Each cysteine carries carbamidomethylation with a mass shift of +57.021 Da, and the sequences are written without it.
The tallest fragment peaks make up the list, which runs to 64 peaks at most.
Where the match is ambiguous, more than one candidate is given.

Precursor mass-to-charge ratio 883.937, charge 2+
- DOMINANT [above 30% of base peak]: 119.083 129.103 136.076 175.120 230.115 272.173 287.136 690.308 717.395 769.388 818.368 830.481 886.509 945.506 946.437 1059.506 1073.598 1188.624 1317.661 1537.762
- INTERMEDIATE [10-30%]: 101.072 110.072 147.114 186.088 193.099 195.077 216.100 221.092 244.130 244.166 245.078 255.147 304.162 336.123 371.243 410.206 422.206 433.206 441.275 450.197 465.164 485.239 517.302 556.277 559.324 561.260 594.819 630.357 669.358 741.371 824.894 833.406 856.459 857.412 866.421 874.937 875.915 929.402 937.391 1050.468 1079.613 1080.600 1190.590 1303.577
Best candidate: TQGYEDKDISASTVPR
Est. probability: 0.99
Theoretical neutral mass: 1765.8483 Da; Bond coverage: 14 of 15; Protein match: Uncharacterized protein (CAALFM_C111200WA, A0A1D8PF42); Location: 839-854; Taxon: Candida albicans; Observed mass: 1765.859 Da; Stretches of unproven order: S12-T13
Identified fragments: {"101.072": "Q immonium", "136.076": "Y immonium", "175.120": "y(1)", "186.088": "int(QG)", "193.099": "int(GY-CO)", "221.092": "int(GY)", "230.115": "b(2)", "244.130": "int(DK)", "245.078": "int(ED)", "255.147": "y(2)-NH3", "272.173": "y(2)", "287.136": "b(3)", "371.243": "y(3)", "422.206": "a(4)", "450.197": "b(4)", "465.164": "int(GYED)", "559.324": "y(5)", "594.819": "y(11)^2", "630.357": "y(6)", "690.308": "b(13)-NH3^2", "717.395": "y(7)", "769.388": "y(14)^2", "824.894": "y(15)-NH3^2", "830.481": "y(8)", "833.406": "y(15)^2", "874.937": "p-H2O^2", "937.391": "b(8)", "945.506": "y(9)", "1050.468": "b(9)", "1073.598": "y(10)", "1188.624": "y(11)", "1317.661": "y(12)", "1537.762": "y(14)"}

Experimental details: The sample was obtained from Candida albicans. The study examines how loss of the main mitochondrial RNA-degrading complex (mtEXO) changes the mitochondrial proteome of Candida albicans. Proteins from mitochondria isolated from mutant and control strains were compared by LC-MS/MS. Conditions of this sample: material: isolated mitochondria; extract: FASP trypsin digest. The digesting enzyme was trypsin. Instrument: LTQ Orbitrap Elite, HCD.